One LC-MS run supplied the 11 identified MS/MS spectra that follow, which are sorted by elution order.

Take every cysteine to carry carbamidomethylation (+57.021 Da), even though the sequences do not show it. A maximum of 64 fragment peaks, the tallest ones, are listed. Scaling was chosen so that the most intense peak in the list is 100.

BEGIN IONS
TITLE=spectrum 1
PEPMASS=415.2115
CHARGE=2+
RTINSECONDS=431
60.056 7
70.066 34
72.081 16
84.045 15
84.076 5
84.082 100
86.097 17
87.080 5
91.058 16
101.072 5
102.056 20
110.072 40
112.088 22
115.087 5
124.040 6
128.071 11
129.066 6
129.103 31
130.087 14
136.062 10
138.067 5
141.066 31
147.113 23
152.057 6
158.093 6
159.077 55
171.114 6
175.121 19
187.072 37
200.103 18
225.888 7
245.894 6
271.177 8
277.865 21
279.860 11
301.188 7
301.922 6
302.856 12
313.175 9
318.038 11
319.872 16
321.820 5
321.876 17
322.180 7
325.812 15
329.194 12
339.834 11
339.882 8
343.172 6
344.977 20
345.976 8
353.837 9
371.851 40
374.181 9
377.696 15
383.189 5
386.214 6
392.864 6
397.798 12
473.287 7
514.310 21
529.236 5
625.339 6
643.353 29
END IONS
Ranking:
1) GEEGRPGK: 0.95
Molecular formula: C33H56N12O13
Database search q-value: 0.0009
Fragment ions:
y1	147.113
y3	301.188
y5	514.310
y6	643.353
y6²⁺	322.180
b2	187.072
b5	529.236
y1-H2O	129.103
y1-NH3	130.087
y6-H2O	625.339
y6-H2O²⁺	313.175
y7-H2O²⁺	377.696
a2	159.077
int EGR	343.172
imm(P)	70.066
imm(E-H2O)	84.045
imm(K-NH3)	84.082
imm(E)	102.056
imm(R-NH3)	112.088

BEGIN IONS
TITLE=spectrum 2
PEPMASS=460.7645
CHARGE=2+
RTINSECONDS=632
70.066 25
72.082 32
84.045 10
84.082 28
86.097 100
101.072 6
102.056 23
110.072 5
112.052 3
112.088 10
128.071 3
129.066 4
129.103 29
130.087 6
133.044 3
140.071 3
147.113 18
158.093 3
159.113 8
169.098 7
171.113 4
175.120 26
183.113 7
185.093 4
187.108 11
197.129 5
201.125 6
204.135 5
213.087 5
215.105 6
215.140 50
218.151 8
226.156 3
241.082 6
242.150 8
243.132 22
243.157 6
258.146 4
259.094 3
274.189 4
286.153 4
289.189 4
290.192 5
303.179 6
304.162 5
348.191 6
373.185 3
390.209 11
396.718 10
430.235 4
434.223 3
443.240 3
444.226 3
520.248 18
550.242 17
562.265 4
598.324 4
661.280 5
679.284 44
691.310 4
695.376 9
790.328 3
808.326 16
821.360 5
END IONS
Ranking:
1) KPPPAPEGK: 0.90
Molecular formula: C42H69N11O12
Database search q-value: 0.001
Fragment ions:
y1	147.113
y2	204.135
y4	430.235
y6	598.324
y7	695.376
y7²⁺	348.191
y8²⁺	396.718
b2	226.156
y1-H2O	129.103
y1-NH3	130.087
y2-NH3	187.108
imm(P)	70.066
imm(E-H2O)	84.045
imm(K-NH3)	84.082
imm(E)	102.056

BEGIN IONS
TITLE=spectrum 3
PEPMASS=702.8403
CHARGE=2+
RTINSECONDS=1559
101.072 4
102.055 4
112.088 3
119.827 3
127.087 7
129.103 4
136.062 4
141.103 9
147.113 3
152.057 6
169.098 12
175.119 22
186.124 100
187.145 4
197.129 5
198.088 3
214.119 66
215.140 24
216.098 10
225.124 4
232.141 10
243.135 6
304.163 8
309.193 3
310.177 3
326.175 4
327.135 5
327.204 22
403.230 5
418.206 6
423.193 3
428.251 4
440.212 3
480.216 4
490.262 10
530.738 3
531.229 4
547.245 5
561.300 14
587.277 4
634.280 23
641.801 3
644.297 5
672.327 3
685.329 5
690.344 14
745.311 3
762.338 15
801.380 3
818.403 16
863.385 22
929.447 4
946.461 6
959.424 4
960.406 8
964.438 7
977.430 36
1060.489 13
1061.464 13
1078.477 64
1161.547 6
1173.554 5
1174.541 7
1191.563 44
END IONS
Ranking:
1) NVLTNTQSENER: 0.99
Molecular formula: C55H93N19O24
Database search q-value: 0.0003
Fragment ions:
y1	175.119
y2	304.163
y3	418.206
y4	547.245
y5	634.280
y6	762.338
y7	863.385
y8	977.430
y9	1078.477
y10	1191.563
b2	214.119
b3	327.204
b4	428.251
y6-NH3	745.311
y7-H2O²⁺	423.193
y8-H2O	959.424
y8-NH3	960.406
y8-H2O²⁺	480.216
y9-H2O²⁺	530.738
y9-NH3²⁺	531.229
y10-H2O	1173.554
y10-NH3	1174.541
y10-H2O²⁺	587.277
b3-H2O	309.193
b3-NH3	310.177
a2	186.124
int LT-CO	187.145
int LT-H2O	197.129
int TN-H2O	198.088
int LT	215.140
int TN	216.098
imm(Q)	101.072
imm(E)	102.055
imm(R-NH3)	112.088
Likely also present: ELTNQQEASVER, 2+, precursor 702.34. Ions: b2 243.135, y3 403.230, y4 490.262, y5 561.300, y6 690.344, y7 818.403, y8 946.461, y10 1161.547

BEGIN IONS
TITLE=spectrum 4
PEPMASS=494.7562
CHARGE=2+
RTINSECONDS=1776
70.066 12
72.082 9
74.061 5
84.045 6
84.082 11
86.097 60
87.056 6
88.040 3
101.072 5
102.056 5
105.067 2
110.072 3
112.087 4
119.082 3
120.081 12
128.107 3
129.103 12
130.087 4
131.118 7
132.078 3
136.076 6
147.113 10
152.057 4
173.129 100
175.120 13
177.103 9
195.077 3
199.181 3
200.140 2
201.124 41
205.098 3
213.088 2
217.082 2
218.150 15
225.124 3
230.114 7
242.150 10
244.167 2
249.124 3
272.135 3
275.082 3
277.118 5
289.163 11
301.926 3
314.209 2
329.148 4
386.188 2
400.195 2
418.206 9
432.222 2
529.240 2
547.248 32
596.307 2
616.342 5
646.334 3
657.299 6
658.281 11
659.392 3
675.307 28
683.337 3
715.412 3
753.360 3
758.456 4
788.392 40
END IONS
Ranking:
1) SILQEENR: 0.99
Molecular formula: C40H69N13O16
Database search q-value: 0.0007
Fragment ions:
y1	175.120
y2	289.163
y3	418.206
y4	547.248
y5	675.307
y6	788.392
b2	201.124
b3	314.209
y2-NH3	272.135
y3-H2O	400.195
y4-H2O	529.240
y5-H2O	657.299
y5-NH3	658.281
y5-H2O²⁺	329.148
y6-NH3²⁺	386.188
a2	173.129
int LQ	242.150
imm(E-H2O)	84.045
imm(L/I)	86.097
imm(N)	87.056
imm(Q)	101.072
imm(E)	102.056
imm(R-NH3)	112.087

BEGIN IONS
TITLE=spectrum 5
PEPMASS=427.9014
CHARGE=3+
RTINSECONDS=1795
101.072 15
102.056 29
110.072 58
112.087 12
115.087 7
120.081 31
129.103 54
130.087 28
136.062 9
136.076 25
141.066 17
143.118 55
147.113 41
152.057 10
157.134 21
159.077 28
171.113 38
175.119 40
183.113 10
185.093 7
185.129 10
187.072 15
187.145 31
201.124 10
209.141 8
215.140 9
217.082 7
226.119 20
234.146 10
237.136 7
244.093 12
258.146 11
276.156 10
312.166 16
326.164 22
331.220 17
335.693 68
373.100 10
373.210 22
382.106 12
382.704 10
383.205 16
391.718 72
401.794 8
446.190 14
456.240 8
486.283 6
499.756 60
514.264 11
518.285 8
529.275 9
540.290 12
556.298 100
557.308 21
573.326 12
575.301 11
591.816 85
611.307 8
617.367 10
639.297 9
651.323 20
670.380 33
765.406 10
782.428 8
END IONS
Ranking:
1) VALSEPQPERR: 0.90
2) EREVHILEEK: 0.05
Different peptides fit this precursor.
Molecular formula: C54H92N18O18
Fragment ions, assuming the first:
y1	175.119
y2	331.220
y6	782.428
y6²⁺	391.718
y7²⁺	456.240
y8²⁺	499.756
y9²⁺	556.298
y10²⁺	591.816
b2	171.113
y4-NH3	540.290
y6-NH3	765.406
y6-NH3²⁺	383.205
a2	143.118
imm(Q)	101.072
imm(E)	102.056
imm(R-NH3)	112.087

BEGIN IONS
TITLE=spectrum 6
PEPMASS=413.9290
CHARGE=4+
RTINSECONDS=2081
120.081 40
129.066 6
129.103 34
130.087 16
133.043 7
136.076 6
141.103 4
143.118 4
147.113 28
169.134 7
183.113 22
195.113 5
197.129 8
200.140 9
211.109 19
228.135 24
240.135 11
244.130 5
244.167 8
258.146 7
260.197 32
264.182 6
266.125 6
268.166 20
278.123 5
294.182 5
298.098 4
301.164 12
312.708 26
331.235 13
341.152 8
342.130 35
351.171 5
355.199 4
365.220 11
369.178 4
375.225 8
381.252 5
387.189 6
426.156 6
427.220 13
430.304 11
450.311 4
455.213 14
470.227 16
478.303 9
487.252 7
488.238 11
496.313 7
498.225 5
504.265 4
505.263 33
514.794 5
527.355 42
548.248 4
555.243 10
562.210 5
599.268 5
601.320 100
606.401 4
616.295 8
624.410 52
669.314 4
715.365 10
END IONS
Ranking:
1) CDRFEFECHQPK: 0.90
Molecular formula: C70H101N21O22S2
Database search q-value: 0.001
Fragment ions:
y1	147.113
y2	244.167
y5	669.314
y11³⁺	498.225
y1-H2O	129.103
y1-NH3	130.087
y3-NH3	355.199
b4-NH3	562.210
a1	133.043
imm(F)	120.081
Likely also present: KEETQPPVALK, 3+, precursor 413.90. Ions: b2 258.146, y2 260.197, y3 331.235, b3 387.189, y4 430.304, b4 488.238, y5 527.355, b5 616.295, y6 624.410

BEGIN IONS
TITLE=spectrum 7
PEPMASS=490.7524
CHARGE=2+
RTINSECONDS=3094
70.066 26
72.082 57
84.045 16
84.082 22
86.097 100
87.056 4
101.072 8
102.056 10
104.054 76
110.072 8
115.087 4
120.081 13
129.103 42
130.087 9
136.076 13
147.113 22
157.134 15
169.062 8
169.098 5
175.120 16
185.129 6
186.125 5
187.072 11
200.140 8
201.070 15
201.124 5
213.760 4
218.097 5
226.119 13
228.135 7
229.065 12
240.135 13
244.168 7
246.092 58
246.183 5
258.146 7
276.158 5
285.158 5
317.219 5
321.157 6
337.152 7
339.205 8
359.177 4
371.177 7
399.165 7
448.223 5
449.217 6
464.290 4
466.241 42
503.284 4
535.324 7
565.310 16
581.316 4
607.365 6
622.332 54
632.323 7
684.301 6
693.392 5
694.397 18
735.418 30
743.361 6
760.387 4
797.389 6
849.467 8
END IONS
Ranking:
1) MNLGVGAYR: 0.99
Molecular formula: C42H69N13O12S
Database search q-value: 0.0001
Fragment ions:
y1	175.120
y4	466.241
y5	565.310
y6	622.332
y7	735.418
y8	849.467
b2	246.092
b3	359.177
y2-NH3	321.157
y4-NH3	449.217
b2-NH3	229.065
a2	218.097
int NL-CO	200.140
int NL	228.135
int NLG	285.158
imm(V)	72.082
imm(L/I)	86.097
imm(N)	87.056
imm(M)	104.054
imm(Y)	136.076
Likely also present: EGVSAAFAVK, 2+, precursor 489.77. Ions: y1 147.113, b2 187.072, y2 246.183, y3 317.219, y4 464.290, y5 535.324, y7 693.392

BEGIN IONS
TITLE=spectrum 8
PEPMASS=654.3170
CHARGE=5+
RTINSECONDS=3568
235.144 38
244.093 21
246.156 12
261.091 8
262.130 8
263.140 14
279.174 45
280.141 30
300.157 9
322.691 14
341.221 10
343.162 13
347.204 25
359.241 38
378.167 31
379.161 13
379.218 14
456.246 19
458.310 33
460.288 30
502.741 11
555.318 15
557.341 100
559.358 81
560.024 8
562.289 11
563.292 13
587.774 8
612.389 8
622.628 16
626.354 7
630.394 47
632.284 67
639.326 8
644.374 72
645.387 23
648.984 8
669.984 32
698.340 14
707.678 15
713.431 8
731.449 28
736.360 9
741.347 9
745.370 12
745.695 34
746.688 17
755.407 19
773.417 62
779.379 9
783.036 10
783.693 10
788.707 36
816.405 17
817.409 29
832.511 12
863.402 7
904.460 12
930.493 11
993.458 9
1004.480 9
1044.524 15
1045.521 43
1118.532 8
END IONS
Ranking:
1) AAHVLM(+15.99)PHESTVEHTHVDINEMESPLATR: 0.90
Molecular formula: C138H219N41O47S2
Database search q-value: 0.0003
Fragment ions:
y3	347.204
y4	460.288
y5	557.341
y5²⁺	279.174
y6	644.374
y6²⁺	322.691
y7	773.417
y8	904.460
b3	280.141
b6	639.326
b18²⁺	1004.480
b18³⁺	669.984
b19³⁺	707.678
b20³⁺	745.695
b21³⁺	788.707
y7-H2O	755.407
b3-H2O	262.130
int DIN	343.162

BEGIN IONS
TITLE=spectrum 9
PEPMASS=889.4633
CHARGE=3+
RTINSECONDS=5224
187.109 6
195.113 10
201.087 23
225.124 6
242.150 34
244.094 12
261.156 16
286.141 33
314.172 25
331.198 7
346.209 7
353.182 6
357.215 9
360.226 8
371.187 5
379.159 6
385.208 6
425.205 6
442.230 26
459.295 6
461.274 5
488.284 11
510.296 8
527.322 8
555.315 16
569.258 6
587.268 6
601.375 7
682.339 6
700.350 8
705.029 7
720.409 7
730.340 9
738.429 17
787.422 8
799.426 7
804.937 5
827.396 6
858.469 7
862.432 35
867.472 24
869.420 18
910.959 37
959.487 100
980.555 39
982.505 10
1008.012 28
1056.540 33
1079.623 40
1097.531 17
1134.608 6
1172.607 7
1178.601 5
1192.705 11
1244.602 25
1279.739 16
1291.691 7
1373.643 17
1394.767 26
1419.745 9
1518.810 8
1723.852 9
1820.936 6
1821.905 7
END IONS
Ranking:
1) AELQLPPPPPPGHYGAWAAQELQAK: 0.99
Molecular formula: C124H184N32O34
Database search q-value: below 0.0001
Fragment ions:
y3	346.209
y4	459.295
y8	858.469
y11	1172.607
y16	1723.852
y16²⁺	862.432
y17²⁺	910.959
y18²⁺	959.487
y19²⁺	1008.012
y20²⁺	1056.540
b2	201.087
b3	314.172
b4	442.230
b5	555.315
b4-NH3	425.205
a5	527.322
int PP	195.113
int LQ	242.150
Likely also present: GLDVDSLVIEHIQVNK, 2+, precursor 889.98. Ions: y2 261.156, b3 286.141, y3 360.226, b4 385.208, y4 488.284, b6 587.268, b7 700.350, y6 738.429, b8 799.426, y7 867.472, y8 980.555, y9 1079.623, b11 1178.601, y10 1192.705, y11 1279.739, b12 1291.691, y12 1394.767, b13 1419.745, b14 1518.810

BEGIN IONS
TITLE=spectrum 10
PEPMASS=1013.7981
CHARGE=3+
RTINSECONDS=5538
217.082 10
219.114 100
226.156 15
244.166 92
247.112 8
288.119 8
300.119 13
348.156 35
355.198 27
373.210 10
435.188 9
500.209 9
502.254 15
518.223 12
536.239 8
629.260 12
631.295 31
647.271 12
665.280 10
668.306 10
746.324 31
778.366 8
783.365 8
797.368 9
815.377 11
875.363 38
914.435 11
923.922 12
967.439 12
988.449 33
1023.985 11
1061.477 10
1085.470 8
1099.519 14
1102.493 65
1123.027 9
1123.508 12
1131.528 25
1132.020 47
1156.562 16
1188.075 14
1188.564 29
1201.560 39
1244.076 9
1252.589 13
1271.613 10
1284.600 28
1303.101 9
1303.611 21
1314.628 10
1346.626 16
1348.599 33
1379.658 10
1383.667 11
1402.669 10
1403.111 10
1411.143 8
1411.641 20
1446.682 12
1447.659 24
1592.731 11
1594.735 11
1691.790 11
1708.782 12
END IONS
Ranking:
1) FAESTEISELSHNFVM(+15.99)VNLEDEEEPK: 0.99
Molecular formula: C131H199N31O50S
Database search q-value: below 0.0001
Fragment ions:
y2	244.166
y3	373.210
y4	502.254
y5	631.295
y6	746.324
y7	875.363
y8	988.449
y9	1102.493
y10	1201.560
y11	1348.599
y12	1447.659
y13	1594.735
y14	1708.782
y19²⁺	1131.528
y20²⁺	1188.075
y21²⁺	1252.589
y22²⁺	1303.101
y23²⁺	1346.626
y24²⁺	1411.143
y25²⁺	1446.682
b2	219.114
b3	348.156
b4	435.188
b5	536.239
b6	665.280
b7	778.366
b14	1592.731
b15	1691.790
y2-H2O	226.156
y3-H2O	355.198
y9-NH3	1085.470
y11-CH4SO	1284.600
y12-CH4SO	1383.667
y19-CH4SO²⁺	1099.519
y21-NH3²⁺	1244.076
y23-CH4SO²⁺	1314.628
b5-H2O	518.223
b6-H2O	647.271
int ES	217.082
int VM(+15.99)	247.112
int AES	288.119
y19²⁺ isotope	1132.020
y22²⁺ isotope	1303.611
y24²⁺ isotope	1411.641

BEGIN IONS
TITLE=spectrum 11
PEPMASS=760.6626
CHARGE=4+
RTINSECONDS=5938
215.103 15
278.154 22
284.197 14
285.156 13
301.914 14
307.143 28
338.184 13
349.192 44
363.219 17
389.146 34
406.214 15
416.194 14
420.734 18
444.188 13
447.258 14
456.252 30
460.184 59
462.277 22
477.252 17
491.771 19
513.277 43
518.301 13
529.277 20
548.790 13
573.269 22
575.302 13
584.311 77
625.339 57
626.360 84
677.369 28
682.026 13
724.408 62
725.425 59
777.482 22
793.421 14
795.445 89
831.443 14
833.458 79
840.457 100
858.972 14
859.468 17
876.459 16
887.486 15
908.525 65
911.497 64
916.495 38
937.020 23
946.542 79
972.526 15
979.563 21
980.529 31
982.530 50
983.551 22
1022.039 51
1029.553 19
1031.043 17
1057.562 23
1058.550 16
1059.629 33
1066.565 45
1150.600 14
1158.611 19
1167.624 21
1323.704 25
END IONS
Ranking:
1) RLNEIVDAANAVISHIDQTALAVYIAMK: 0.99
Molecular formula: C134H223N37O41S
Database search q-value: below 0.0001
Fragment ions:
y2	278.154
y3	349.192
y4	462.277
y5	625.339
y6	724.408
y7	795.445
y8	908.525
y9	979.563
y12	1323.704
y16²⁺	887.486
y17²⁺	937.020
y18²⁺	972.526
y19²⁺	1029.553
b4	513.277
b5	626.360
b6	725.425
b6²⁺	363.219
b7	840.457
b7²⁺	420.734
b8	911.497
b8²⁺	456.252
b9	982.530
b9²⁺	491.771
b10²⁺	548.790
b11	1167.624
b11²⁺	584.311
b16²⁺	858.972
b17²⁺	916.495
b18²⁺	980.529
b19²⁺	1031.043
b20²⁺	1066.565
b22²⁺	1158.611
b11-NH3	1150.600
b11-H2O²⁺	575.302
b15-H2O²⁺	793.421
b19-H2O²⁺	1022.039
b20-H2O²⁺	1057.562
int VD	215.103
int AVI	284.197
int NAV	285.156
int ISH	338.184
int LAVY	447.258
b16²⁺ isotope	859.468

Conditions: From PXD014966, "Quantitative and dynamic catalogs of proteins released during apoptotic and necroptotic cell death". Organism(s): Homo sapiens. Urea denaturation and sonication, DTT reduction, iodoacetamide alkylation, LysC/trypsin overnight digestion, C18 StageTip cleanup; label-free LC-MS/MS on Orbitrap instruments. Experimental condition: time: 7 h; method: label-free. The digesting enzyme was trypsin. Method used for fragmentation: HCD.